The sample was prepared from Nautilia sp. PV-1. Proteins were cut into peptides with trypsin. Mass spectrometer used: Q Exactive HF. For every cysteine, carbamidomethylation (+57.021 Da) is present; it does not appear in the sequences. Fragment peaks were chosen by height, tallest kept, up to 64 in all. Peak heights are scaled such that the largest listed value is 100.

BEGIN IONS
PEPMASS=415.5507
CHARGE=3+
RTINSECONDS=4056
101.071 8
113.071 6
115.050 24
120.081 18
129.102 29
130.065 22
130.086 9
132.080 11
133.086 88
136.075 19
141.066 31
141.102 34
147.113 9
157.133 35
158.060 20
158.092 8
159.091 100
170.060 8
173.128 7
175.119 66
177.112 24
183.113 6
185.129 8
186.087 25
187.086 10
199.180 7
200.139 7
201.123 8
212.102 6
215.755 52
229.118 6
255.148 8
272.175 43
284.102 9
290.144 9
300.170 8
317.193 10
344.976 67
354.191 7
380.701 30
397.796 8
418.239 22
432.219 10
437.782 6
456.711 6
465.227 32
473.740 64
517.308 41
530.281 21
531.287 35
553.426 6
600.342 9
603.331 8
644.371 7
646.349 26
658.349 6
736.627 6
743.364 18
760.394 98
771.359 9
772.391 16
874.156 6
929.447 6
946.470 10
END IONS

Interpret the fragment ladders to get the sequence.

Charge 3+ and m/z 415.5507 put the neutral mass of the precursor at 1243.630 Da.

Starting from water plus a proton (19.018), the y series reads from the C-terminus:
y1 175.119: +156.101 = R
y2 290.144: +115.025 = D
y3 418.239: +128.095 = K
y4 517.308: +99.069 = V
y5 646.349: +129.041 = E
y6 760.394: +114.045 = N
y7 946.470: +186.076 = W
Intact peptide (MH+) less the final y ion: 298.17 = a gap (residues unknown)

b series from the N-terminal end, starting value H+ (1.007):
b 115.050: +114.043 = a mass that would fit N, or G + G
b 186.087: +71.037 = A

The complement of y 946.470 lies 113.09 from b 186.087: L/I

That gives {114.043}ALWNEVKDR; these steps do not settle the rest. Mass does not tell L from I, so L stands for either.

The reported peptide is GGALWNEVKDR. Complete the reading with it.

114.043 = GG (calculated 114.043)
The peptide's calculated mass is 1243.631 Da.

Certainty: 99%
Labelled peaks:
ion	m/z
y1	175.119
y2	290.144
y3	418.239
y4	517.308
y5	646.349
y6	760.394
y6^2	380.701
y7	946.470
y7^2	473.740
y8^2	530.281
b2	115.050
b3	186.087
y6-NH3	743.364
y7-NH3	929.447
y7-NH3^2	465.227
a3	158.092
int(AL-CO)	157.133
int(AL)	185.129
int(EV-CO)	201.123
int(EV)	229.118
int(LW-CO)	272.175
int(LW)	300.170
W immonium	159.091